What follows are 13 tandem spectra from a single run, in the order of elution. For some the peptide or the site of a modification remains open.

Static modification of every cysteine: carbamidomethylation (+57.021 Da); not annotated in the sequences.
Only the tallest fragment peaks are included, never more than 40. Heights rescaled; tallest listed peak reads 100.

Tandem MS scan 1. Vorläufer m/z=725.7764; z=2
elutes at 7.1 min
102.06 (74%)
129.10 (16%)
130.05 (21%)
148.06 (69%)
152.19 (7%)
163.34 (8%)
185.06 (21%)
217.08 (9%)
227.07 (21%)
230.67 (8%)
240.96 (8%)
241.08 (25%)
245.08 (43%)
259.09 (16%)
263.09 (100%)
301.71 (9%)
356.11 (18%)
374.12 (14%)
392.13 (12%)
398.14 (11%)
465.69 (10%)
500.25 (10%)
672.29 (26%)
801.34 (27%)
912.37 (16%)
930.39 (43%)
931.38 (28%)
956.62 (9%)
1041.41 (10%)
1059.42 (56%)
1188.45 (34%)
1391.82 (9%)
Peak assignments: 148.06 (y1), 263.09 (y2), 392.13 (y3), 500.25 (b6), 672.29 (b8), 801.34 (b9), 930.39 (b10), 465.69 (b10(2+)), 1059.42 (b11), 1188.45 (b12), 130.05 (y1-H2O), 245.08 (y2-H2O), 374.12 (y3-H2O), 912.37 (b10-H2O), 1041.41 (b11-H2O), 241.08 (internal EE-H2O), 259.09 (internal EE), 102.06 (Imm-E)
Assignment: KAAGGDGDEEEEDE
Confidence: high, 98%

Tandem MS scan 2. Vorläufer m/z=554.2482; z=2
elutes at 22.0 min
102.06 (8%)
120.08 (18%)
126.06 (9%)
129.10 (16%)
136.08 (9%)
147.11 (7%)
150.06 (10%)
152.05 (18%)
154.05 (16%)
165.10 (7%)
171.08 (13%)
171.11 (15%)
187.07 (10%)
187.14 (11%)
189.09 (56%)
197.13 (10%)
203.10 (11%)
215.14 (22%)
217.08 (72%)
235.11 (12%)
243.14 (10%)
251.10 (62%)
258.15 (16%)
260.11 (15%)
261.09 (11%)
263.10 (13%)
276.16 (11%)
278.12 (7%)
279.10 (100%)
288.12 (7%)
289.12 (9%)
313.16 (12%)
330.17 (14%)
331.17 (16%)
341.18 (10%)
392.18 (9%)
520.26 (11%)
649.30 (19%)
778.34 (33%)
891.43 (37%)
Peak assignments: no ion series assigned
Assignment: not identified

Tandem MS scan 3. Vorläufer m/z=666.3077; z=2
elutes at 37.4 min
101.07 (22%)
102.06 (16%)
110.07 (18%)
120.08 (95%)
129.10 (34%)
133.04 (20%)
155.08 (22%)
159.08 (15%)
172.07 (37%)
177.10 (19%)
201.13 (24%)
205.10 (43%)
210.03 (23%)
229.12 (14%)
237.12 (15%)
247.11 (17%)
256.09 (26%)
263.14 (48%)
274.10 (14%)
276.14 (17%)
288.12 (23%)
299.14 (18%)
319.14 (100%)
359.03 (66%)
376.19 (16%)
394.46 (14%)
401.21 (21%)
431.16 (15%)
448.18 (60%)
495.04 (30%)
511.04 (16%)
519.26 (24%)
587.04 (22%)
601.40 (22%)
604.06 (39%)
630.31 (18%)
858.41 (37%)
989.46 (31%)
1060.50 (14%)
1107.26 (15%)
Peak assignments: no ion series assigned
Assignment: unknown

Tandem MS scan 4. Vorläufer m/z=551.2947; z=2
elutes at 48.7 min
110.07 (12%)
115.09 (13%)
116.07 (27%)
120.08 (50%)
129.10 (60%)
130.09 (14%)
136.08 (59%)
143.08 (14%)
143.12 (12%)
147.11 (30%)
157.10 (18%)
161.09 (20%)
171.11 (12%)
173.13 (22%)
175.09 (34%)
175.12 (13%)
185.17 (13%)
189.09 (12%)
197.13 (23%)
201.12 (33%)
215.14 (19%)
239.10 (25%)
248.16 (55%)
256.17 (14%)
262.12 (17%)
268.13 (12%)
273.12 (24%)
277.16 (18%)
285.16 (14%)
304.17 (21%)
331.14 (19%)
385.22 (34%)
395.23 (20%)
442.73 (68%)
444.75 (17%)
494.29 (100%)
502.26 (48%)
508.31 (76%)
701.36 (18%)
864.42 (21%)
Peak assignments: no ion series assigned
Assignment: unassigned

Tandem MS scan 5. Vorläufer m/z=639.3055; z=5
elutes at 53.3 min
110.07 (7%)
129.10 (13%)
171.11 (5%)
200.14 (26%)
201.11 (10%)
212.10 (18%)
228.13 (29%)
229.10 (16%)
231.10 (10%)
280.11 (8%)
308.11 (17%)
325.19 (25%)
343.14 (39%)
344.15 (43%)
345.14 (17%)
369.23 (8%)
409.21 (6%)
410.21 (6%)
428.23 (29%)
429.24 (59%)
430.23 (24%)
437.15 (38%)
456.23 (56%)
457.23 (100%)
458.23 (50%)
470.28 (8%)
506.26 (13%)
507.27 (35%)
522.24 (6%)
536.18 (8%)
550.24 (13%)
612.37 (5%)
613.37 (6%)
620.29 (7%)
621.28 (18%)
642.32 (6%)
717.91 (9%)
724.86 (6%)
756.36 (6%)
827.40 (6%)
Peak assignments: no ion series assigned
Assignment: unassigned

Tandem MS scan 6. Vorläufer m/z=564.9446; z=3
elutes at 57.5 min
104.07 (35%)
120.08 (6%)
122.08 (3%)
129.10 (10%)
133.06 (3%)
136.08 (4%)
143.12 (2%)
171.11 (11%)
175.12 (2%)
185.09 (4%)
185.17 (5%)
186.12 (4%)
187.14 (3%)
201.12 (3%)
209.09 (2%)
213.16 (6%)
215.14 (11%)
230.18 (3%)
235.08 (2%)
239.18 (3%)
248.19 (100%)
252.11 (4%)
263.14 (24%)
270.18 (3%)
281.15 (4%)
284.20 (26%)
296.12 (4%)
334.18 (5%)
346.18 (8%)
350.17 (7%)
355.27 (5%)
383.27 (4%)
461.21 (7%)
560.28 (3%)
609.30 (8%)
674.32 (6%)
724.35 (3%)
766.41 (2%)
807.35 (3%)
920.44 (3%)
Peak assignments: 175.12 (y1), 346.18 (y3), 461.21 (y4), 560.28 (y5), 674.32 (y6), 186.12 (b2), 807.35 (b7), 920.44 (b8), 120.08 (Imm-F)
Assignment: GKFDEETLVNVDGNR
Confidence: fairly high, 90%

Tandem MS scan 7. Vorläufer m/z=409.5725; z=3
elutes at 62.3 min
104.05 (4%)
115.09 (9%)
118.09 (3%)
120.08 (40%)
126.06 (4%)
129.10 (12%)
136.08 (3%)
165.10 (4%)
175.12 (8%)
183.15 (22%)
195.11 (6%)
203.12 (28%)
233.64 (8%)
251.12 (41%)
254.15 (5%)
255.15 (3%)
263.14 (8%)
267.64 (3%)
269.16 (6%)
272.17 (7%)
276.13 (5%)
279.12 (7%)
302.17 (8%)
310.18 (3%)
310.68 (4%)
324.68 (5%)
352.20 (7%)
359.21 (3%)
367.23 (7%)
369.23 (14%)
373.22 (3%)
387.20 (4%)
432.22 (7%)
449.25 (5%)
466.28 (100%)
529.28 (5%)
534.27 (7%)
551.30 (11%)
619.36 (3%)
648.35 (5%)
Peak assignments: 175.12 (y1), 272.17 (y2), 369.23 (y3), 466.28 (y4), 233.64 (y4(2+)), 551.30 (b4), 648.35 (b5), 324.68 (b5(2+)), 255.15 (y2-NH3), 352.20 (y3-NH3), 449.25 (y4-NH3), 203.12 (b3-H2O(2+)), 534.27 (b4-NH3), 267.64 (b4-NH3(2+)), 195.11 (internal PP), 120.08 (Imm-F)
Assignment: FKFQPIPPPR
Confidence: fairly high, 95%

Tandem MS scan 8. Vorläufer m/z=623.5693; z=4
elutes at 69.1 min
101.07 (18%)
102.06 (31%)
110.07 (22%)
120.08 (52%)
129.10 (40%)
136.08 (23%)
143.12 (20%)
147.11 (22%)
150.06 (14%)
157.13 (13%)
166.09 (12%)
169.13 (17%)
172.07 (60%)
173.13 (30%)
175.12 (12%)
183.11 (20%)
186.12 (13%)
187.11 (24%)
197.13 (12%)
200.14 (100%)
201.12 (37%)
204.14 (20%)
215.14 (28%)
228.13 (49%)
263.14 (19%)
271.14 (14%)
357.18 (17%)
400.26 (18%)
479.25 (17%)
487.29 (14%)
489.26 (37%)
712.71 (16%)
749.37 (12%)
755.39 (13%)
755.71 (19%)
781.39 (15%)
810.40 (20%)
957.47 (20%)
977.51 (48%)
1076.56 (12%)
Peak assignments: 147.11 (y1), 204.14 (y2), 400.26 (y4), 487.29 (y5), 810.40 (y8), 957.47 (y9), 479.25 (y9(2+)), 755.39 (y21(3+)), 228.13 (b2), 357.18 (b3), 129.10 (y1-H2O), 186.12 (y2-H2O), 187.11 (y2-NH3), 200.14 (a2), 169.13 (internal PV-CO), 197.13 (internal PV), 215.14 (internal LT), 101.07 (Imm-Q), 102.06 (Imm-E), 110.07 (Imm-H), 120.08 (Imm-F)
Assignment: NLEVEHKGDQLTGIFGEHSPVGK
Confidence: fairly high, 90%

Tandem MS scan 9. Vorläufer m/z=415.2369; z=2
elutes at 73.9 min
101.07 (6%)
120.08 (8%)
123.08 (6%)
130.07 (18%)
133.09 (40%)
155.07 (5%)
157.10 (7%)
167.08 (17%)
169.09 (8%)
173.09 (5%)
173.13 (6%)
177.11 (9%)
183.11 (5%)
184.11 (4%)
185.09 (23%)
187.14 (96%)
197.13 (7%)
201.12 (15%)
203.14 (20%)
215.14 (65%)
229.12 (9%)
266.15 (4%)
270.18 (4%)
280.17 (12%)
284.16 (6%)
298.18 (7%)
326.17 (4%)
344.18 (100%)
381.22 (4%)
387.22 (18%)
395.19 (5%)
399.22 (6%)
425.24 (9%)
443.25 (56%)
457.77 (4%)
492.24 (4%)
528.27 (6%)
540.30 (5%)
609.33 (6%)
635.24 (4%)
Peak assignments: no ion series assigned
Assignment: none found

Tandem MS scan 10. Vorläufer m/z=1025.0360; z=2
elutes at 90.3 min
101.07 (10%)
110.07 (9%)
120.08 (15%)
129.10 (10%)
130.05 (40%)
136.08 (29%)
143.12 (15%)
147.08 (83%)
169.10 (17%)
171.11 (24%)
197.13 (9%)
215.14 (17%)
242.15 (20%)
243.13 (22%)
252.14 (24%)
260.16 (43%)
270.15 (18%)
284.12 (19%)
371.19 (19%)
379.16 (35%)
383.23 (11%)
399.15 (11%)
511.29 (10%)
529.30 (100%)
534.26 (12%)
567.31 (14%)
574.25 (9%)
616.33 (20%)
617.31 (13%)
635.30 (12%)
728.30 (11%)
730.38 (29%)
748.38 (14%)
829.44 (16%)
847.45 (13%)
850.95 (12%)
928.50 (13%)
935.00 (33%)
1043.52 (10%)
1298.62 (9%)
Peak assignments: no ion series assigned
Assignment: no reliable match

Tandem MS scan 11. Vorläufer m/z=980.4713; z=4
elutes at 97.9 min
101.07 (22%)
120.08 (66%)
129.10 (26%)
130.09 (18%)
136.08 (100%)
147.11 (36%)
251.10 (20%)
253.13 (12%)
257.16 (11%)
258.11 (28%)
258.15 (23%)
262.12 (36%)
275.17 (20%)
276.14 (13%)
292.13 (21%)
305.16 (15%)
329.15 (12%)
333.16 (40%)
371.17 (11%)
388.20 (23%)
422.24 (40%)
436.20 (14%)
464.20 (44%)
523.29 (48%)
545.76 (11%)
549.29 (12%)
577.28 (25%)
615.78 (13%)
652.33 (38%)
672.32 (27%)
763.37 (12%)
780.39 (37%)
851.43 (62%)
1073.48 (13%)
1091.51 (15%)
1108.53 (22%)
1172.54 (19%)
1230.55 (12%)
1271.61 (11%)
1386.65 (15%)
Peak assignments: no ion series assigned
Assignment: unidentified

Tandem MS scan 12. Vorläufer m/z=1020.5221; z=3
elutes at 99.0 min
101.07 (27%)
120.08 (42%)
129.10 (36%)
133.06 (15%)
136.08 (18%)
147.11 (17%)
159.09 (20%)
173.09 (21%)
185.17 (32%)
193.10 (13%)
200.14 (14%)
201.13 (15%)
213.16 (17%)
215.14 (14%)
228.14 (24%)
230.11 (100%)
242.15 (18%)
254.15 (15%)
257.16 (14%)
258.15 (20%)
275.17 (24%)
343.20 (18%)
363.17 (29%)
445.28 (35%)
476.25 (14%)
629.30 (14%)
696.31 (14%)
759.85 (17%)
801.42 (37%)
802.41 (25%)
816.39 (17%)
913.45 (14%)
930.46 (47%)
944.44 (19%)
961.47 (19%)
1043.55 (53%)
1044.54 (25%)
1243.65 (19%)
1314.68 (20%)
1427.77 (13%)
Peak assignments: no ion series assigned
Assignment: unknown

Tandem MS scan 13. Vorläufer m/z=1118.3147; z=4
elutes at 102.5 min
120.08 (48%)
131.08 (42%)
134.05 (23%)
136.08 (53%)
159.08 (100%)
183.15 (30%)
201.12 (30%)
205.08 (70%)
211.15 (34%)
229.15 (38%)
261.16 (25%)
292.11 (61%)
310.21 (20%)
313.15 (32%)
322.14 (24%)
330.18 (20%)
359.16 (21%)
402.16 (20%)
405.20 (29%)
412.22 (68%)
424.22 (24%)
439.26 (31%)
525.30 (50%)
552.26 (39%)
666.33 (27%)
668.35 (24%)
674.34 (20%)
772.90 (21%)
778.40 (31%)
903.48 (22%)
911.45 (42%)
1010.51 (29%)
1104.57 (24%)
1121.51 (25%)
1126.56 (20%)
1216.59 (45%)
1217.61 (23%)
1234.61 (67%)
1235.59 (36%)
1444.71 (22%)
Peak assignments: no ion series assigned
Assignment: unknown

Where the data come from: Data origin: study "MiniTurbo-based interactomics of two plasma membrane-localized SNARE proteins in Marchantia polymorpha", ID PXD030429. Sample from Marchantia polymorpha. Protein cleavage by trypsin. The mass spectrometer used was Q Exactive, with HCD as the fragmentation method.